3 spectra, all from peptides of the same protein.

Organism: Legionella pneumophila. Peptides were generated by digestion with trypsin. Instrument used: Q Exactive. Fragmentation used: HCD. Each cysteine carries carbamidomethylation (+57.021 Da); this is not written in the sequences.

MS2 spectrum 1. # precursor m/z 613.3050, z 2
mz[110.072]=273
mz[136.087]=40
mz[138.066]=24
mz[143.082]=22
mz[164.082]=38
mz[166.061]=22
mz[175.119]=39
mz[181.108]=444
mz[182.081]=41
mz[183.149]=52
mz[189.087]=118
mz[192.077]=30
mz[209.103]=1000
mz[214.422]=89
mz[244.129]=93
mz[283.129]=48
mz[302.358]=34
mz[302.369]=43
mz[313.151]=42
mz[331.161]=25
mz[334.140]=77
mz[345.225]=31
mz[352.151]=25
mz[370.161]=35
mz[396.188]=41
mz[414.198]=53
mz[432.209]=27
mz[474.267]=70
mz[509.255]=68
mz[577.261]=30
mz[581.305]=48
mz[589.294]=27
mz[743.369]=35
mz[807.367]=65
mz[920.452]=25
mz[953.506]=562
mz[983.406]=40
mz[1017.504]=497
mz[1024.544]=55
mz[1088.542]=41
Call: HAPIAM[Oxidation]DEGLR, 99%
Annotated peaks: y1 = 175.119, y3 = 345.225, y4 = 474.267, y5 = 589.294, y7 = 807.367, y8 = 920.452, y9 = 1017.504, y9++ = 509.255, y10 = 1088.542, b2 = 209.103, y7-CH4SO = 743.369, y9-CH4SO = 953.506, y10-CH4SO = 1024.544, a2 = 181.108, precursor-CH4SO++ = 581.305, imm H = 110.072

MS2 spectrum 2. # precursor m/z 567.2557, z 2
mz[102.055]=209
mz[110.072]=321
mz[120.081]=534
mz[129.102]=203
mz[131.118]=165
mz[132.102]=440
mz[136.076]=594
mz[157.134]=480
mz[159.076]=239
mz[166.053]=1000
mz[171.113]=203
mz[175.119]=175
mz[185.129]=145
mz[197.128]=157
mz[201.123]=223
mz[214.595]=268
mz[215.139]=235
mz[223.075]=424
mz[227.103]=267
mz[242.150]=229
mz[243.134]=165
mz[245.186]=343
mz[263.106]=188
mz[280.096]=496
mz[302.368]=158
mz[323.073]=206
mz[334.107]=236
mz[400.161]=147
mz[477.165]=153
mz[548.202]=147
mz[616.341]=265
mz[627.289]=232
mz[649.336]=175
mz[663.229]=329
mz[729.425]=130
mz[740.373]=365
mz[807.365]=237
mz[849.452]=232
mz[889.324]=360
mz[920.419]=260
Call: ADM[Oxidation]VDDPELL, 99%
Annotated peaks: y1 = 132.102, y2 = 245.186, b3 = 334.107, b5 = 548.202, b6 = 663.229, b8 = 889.324, a2 = 159.076, imm E = 102.055

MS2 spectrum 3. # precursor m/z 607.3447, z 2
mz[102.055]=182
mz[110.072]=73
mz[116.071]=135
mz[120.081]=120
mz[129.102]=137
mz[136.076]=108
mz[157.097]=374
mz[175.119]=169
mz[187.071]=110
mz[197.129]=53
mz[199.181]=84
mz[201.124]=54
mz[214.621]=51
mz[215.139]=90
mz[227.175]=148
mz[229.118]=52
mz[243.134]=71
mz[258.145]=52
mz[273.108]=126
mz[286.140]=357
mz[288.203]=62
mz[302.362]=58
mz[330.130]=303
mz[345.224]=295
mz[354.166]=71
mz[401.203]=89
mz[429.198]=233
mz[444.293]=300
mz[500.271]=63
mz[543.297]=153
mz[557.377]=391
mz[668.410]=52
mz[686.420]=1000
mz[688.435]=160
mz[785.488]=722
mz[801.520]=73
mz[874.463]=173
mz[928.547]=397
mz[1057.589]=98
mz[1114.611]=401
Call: VGEE[Methyl]VEIVGIR, 90%
Annotated peaks: y1 = 175.119, y2 = 288.203, y3 = 345.224, y4 = 444.293, y5 = 557.377, y6 = 686.420, y7 = 785.488, y8 = 928.547, y9 = 1057.589, y10 = 1114.611, b2 = 157.097, b3 = 286.140, b4 = 429.198, y6-H2O = 668.410, a2 = 129.102, a3 = 258.145, a4 = 401.203, int. GE = 187.071, int. VE-CO = 201.124, int. E[Methyl]V-CO = 215.139, int. VE = 229.118, int. E[Methyl]V = 243.134, int. EE[Methyl] = 273.108, int. GEE[Methyl] = 330.130, imm E = 102.055

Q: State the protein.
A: Elongation factor Tu (tuf1, Q5ZYP5).

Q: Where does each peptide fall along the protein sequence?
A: ADMVDDPELL (138-147), VGEEVEIVGIR (241-251), HAPIAMDEGLR (366-376).

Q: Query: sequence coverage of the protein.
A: 8% (32 of 396 residues).